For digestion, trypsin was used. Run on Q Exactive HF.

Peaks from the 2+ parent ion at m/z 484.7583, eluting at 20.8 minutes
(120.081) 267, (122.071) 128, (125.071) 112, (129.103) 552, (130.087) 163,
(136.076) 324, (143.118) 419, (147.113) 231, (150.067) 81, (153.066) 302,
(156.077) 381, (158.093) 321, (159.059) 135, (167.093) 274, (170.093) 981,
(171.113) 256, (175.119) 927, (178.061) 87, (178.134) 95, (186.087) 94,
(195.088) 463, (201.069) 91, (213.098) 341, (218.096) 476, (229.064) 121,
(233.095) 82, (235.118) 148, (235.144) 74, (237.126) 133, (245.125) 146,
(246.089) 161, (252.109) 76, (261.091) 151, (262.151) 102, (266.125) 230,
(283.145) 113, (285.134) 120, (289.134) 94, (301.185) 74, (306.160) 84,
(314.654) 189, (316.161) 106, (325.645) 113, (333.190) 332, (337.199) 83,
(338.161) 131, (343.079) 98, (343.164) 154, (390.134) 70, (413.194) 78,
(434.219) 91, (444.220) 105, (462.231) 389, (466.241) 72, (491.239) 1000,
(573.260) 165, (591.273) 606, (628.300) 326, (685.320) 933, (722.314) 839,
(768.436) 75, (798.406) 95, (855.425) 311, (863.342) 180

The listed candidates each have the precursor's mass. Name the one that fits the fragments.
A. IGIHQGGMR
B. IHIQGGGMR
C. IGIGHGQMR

C = IGIGHGQMR.

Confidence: 99%
Peak annotations: 143.118 [a2+] | 158.093 [y1-NH3+] | 171.113 [b2+] | 175.119 [y1+] | 252.109 [int. GHG] | 289.134 [y2-NH3+] | 306.160 [y2+] | 314.654 [y5++] | 343.164 [y6++] | 434.219 [y3+] | 491.239 [y4+] | 628.300 [y5+] | 685.320 [y6+] | 798.406 [y7+] | 855.425 [y8+]
Another precursor seems to contribute: NMMEEASR, 2+, precursor 484.20. Ions: 246.089 [b2+] | 262.151 [y2+] | 333.190 [y3+] | 462.231 [y4+] | 591.273 [y5+] | 722.314 [y6+]